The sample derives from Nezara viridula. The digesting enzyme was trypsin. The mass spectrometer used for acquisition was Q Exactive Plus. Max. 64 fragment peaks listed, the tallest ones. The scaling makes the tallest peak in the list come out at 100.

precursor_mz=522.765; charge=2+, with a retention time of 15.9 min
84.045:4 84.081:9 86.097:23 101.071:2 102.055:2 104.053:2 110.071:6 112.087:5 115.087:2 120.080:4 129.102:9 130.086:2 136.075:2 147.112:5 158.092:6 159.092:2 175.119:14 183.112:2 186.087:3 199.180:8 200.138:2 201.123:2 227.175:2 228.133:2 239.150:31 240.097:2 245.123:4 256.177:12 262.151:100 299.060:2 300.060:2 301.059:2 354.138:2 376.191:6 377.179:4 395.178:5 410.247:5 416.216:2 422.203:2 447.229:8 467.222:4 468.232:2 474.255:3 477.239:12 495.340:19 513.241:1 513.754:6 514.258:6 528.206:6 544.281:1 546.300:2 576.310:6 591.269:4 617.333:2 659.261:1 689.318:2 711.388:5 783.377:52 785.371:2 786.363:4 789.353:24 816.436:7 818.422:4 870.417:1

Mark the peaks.
262.151 y2
783.377 b6
239.150 b2-NH3
789.353 y6
175.119 y1
256.177 b2
158.092 y1-NH3
514.258 p-H2O^2 isotope
528.206 PWED internal
513.754 p-H2O^2
112.087 imm. R-NH3
395.178 y6^2
377.179 y3
245.123 y2-NH3
84.045 imm. E-H2O
159.092 imm. W
102.055 imm. E
870.417 b7

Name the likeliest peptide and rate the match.
VRPWEDSR
Probability correct: 0.95